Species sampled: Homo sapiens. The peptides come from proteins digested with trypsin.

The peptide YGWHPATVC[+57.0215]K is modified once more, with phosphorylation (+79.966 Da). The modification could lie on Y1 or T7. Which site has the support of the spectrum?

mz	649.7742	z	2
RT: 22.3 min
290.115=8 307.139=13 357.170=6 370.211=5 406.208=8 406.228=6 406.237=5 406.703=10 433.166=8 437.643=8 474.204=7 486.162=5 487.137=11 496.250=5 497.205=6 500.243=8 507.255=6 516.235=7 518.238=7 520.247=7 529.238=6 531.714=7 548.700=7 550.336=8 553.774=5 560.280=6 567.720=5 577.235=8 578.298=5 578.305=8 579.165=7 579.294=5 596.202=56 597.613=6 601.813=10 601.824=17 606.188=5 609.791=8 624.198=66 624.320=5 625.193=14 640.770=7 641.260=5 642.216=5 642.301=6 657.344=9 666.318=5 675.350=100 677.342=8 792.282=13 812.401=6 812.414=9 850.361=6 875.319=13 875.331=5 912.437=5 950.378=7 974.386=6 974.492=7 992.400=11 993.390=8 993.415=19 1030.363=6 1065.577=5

Looking at b4 at 624.198, y6 at 675.350 and b6 at 792.282, the match is with Y1, not with T7. Y1 carries the modification: Y[+79.9663]GWHPATVC[+57.0215]K.

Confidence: 0.99
Ion assignments: y2-NH3 (290.12); y2 (307.14); y3 (406.21); y7^2 (406.70); b3 (487.14); y4 (507.26); y5-H2O (560.28); b9-H2O^2 (567.72); y5 (578.30); a4 (596.20); b4-H2O (606.19); b4 (624.20); parent-H2O^2 (640.77); parent-NH3^2 (641.26); y6-H2O (657.34); y6 (675.35); b6 (792.28); y7 (812.41); b7-H2O (875.32); b8-H2O (974.39); b8 (992.40)